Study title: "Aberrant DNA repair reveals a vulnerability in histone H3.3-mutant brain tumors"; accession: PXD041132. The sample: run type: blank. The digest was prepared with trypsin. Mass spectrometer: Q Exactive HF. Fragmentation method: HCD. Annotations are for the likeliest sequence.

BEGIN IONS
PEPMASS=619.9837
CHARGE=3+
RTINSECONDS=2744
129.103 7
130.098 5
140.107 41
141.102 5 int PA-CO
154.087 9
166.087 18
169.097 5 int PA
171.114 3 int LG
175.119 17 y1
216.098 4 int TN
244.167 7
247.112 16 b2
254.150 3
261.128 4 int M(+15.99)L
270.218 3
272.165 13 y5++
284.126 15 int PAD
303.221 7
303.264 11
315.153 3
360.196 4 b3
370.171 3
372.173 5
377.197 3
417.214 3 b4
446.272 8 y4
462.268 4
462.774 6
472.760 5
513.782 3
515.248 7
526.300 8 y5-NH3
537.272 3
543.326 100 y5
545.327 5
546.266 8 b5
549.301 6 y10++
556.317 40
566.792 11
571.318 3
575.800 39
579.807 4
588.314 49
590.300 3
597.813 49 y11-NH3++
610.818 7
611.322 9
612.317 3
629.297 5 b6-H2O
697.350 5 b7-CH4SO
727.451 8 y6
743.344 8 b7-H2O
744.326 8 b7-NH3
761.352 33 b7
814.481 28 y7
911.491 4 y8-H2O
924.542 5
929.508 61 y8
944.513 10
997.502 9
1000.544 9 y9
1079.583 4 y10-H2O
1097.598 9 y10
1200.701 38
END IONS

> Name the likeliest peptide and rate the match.
VM(+15.99)LGETNPADSK(+56.03)PGTIR
P(correct): 0.90

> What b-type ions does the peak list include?
b2, b3, b4, b5 and b7.

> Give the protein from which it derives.
Putative nucleoside diphosphate kinase (NME2P1, O60361), residues 74 to 90; the same sequence is also encoded elsewhere (other genes: 2).